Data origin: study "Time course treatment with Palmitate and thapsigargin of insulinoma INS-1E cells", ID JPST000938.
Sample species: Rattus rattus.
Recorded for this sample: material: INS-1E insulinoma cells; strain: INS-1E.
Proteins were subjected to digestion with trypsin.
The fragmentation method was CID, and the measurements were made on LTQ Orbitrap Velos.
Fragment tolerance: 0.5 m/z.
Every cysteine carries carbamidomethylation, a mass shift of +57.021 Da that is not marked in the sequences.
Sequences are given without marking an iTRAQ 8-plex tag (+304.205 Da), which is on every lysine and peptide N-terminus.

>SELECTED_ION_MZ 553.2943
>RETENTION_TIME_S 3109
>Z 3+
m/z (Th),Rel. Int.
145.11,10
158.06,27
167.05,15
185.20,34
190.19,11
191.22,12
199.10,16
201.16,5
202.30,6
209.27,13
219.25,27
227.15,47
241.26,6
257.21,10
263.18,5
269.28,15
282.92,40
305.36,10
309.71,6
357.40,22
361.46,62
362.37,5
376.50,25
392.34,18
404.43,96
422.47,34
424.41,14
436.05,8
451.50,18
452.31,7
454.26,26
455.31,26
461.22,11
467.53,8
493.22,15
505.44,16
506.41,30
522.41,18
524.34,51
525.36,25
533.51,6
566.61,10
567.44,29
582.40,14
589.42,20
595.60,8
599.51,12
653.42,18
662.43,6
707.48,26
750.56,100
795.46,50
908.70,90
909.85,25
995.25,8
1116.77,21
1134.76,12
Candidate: VEFDLPEYSVR - secure, 99%
Formula: C69[13C]7H116N17[15N]O23
Calculated monoisotopic mass: 1656.8666 Da
Mass error: -3.3 ppm
Explained intensity: 46%
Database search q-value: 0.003
Protein: Sorting nexin-30 (Snx30, A0A0G2JUF2)
Location: 120-130
Order not fixed by the main ion series: F3-D4, S9-R11
Assignments:
ion	m/z
y3	361.46
y4	524.34
y5	653.42
y6	750.56
b1	404.43
b2	533.51
b4	795.46
b5	908.70
b7	1134.76
y2-17	257.21
y4-18	506.41
b3-18	662.43
b7-18	1116.77
a2	505.44
y3 iso1	362.37
b5 iso1	909.85